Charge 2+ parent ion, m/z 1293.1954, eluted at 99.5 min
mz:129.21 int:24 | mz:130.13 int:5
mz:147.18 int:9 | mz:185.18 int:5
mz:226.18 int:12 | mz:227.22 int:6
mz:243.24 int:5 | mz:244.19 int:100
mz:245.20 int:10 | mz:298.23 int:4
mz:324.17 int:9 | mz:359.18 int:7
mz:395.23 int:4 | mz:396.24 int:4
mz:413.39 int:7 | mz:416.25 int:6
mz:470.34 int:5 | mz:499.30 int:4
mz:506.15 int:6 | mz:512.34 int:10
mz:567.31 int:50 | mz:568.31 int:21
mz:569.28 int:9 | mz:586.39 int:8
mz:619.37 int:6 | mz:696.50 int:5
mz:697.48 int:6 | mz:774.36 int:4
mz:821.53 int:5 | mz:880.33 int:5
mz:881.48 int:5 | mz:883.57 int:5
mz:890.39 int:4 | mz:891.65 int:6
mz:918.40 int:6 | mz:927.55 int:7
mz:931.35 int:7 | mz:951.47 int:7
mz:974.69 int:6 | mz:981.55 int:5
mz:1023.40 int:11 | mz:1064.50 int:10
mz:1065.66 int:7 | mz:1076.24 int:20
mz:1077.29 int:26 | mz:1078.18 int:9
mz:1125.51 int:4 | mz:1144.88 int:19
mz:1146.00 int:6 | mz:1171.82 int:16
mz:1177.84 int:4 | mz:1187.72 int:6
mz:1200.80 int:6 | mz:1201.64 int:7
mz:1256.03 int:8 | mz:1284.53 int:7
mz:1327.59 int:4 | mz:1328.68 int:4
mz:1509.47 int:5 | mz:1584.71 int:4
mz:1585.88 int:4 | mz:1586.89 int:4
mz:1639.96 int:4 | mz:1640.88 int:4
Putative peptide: LALPQSDASLLSRDEVASLLFDPK 0.99
Chemical formula: C115H189N29O38
Calculated mass: 2584.3748 Da
Cleavages seen: 9 of 23
Protein: HEAT repeat-containing protein 1 (HEATR1, Q9H583)
Protein positions: 11-34
Annotation:
  147.18 y1
  244.19 y2
  359.18 y3
  619.37 y5
  890.39 y8
  1144.88 y21 2+
  185.18 b2
  298.23 b3
  395.23 b4
  883.57 b9
  1171.82 b22 2+
  129.21 y1-H2O
  226.18 y2-H2O
  697.48 a7

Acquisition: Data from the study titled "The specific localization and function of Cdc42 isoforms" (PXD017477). This one is from Homo sapiens. Experimental condition: strain: HEK; material: cell lysate; extract: GFP-Trap immunoprecipitation, on-bead trypsin/LysC digest; time: 2 days after transfection. Enzymatic digestion was performed using trypsin. Acquired on Orbitrap Fusion with HCD. Expect fragment mass errors of up to 0.5 m/z.